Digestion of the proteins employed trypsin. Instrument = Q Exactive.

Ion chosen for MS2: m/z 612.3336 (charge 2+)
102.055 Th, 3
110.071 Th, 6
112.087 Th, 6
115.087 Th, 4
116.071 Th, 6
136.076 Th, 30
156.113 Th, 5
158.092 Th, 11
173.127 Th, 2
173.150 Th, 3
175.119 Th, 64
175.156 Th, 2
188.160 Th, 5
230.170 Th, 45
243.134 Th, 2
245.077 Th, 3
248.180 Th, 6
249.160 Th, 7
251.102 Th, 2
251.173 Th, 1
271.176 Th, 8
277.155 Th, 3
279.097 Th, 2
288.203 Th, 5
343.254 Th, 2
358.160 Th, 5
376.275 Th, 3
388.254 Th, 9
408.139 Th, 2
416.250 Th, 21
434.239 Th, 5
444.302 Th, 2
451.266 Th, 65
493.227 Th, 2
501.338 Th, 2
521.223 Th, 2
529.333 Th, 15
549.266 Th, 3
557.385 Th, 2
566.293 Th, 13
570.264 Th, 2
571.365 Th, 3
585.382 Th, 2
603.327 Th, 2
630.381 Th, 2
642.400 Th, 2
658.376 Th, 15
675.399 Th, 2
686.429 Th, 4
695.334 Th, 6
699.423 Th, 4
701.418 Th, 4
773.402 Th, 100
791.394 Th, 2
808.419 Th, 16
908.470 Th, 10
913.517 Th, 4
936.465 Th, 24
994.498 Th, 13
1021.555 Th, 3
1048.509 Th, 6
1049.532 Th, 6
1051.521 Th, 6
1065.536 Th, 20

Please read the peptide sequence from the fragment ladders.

Precursor: m/z 612.3336; charge: 2+; neutral mass: 1222.653 Da.

y ladder from the C-terminus, baseline water + proton = 19.018:
y1 175.119: +156.101 = R
y2 288.203: +113.084 = L/I
y3 451.266: +163.063 = Y
y4 566.293: +115.027 = D
y5 695.334: +129.041 = E
y6 808.419: +113.085 = L/I
From the final y ion to the whole peptide (MH+): 415.24 = W with the terminal +229.16

From the N-terminus, the b series, with one proton (1.007) as its origin:
b1 416.250: +415.243 = W with the terminal +229.16
b2 529.333: +113.083 = L/I
b3 658.376: +129.043 = E
b4 773.402: +115.026 = D
b5 936.465: +163.063 = Y
Step from the final b ion to the whole peptide (MH+ - H2O): 269.18 = possibly L/I + R

The spectrum is assigned to [TMT6plex]-WLEDYLR, calculated mass 1222.655 Da. Note that the steps do not separate L from I.

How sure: 0.99
Peak identities:
mz,ion
102.06,imm(E)
112.09,imm(R-17)
136.08,imm(Y)
158.09,y1-17
175.12,y1
230.17,cleaved tag
243.13,int(LE)
245.08,int(ED)
249.16,int(YL-28)
251.10,int(DY-28)
271.18,y2-17
277.16,int(YL)
279.10,int(DY)
288.20,y2
358.16,int(LED)
388.25,a1
408.14,int(EDY)
416.25,b1
434.24,y3-17
451.27,y3
501.34,a2
521.22,int(LEDY)
529.33,b2
549.27,y4-17
566.29,y4
603.33,precursor-18^2
630.38,a3
658.38,b3
695.33,y5
773.40,b4
791.39,y6-17
808.42,y6
908.47,a5
936.47,b5